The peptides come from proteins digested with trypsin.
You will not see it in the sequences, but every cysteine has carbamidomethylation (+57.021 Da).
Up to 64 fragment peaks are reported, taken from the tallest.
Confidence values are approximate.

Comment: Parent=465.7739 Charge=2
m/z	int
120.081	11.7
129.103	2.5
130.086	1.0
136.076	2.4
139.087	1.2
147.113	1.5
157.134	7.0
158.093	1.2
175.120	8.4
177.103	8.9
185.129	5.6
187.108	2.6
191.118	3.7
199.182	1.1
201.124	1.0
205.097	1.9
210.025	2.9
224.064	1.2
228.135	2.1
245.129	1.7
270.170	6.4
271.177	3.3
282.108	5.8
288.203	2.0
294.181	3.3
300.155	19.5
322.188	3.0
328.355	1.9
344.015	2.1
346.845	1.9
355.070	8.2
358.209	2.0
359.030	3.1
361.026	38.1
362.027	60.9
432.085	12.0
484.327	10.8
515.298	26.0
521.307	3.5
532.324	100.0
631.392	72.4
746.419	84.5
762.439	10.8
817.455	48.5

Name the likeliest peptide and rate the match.
1. LADVPFLR, 0.99

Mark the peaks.
532.324 = y4, 746.419 = y6, 631.392 = y5, 817.455 = y7, 515.298 = y4-NH3, 300.155 = b3, 120.081 = imm(F), 175.120 = y1, 157.134 = a2, 185.129 = b2, 271.177 = y2-NH3, 288.203 = y2, 245.129 = internal PF, 158.093 = y1-NH3

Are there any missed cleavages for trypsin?
Missed sites: 0.